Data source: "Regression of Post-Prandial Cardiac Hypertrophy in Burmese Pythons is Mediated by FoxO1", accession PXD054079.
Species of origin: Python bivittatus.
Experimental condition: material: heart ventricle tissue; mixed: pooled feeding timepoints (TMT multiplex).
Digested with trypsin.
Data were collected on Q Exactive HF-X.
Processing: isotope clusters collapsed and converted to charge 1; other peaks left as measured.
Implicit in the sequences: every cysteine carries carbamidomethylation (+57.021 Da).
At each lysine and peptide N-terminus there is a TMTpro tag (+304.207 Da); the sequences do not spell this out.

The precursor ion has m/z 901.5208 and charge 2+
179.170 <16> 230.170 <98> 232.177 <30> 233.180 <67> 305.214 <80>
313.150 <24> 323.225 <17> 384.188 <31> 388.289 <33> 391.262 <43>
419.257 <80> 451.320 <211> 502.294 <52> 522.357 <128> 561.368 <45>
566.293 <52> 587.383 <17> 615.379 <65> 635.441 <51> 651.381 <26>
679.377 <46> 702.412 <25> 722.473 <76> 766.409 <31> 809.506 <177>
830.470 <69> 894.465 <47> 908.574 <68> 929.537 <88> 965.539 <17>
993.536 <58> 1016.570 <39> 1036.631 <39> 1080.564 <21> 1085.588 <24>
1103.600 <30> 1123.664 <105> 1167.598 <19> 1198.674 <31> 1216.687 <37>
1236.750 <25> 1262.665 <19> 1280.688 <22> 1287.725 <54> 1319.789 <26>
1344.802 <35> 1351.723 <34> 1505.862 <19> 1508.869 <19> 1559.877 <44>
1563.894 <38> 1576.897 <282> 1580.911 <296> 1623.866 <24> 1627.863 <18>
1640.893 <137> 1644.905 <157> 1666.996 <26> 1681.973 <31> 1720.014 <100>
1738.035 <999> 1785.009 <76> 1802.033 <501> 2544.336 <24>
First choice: NM[Oxidation]ISQVSSLAK (confidence 99%)
Formula: C65[13C]14H138N16[15N]4O24S; Calculated mass: 1801.0265 Da; Backbone bonds with an ion: 10 of 10; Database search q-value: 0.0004; Protein's organism: Python bivittatus; Neutral mass: 1801.027 Da; Stretches of unproven order: none
Fragment annotation: 1802.033 -> parent | 451.320 -> y1 | 809.506 -> y5 | 522.357 -> y2 | 1123.664 -> y8 | 929.537 -> b6-CH4SO | 305.214 -> intact tag | 419.257 -> b1 | 722.473 -> y4 | 830.470 -> b5-CH4SO | 908.574 -> y6 | 615.379 -> b3-CH4SO | 993.536 -> b6 | 1287.725 -> b10-CH4SO | 502.294 -> b2-CH4SO | 566.293 -> b2 | 635.441 -> y3 | 894.465 -> b5 | 679.377 -> b3 | 391.262 -> a1 | 1016.570 -> b7-CH4SO | 1036.631 -> y7 | 1216.687 -> b9-CH4SO | 1351.723 -> b10 | 766.409 -> b4 | 1103.600 -> b8-CH4SO | 1319.789 -> y10-CH4SO | 651.381 -> a3 | 1236.750 -> y9 | 702.412 -> b4-CH4SO | 1280.688 -> b9 | 1080.564 -> b7 | 1262.665 -> b9-H2O | 1167.598 -> b8 | 965.539 -> a6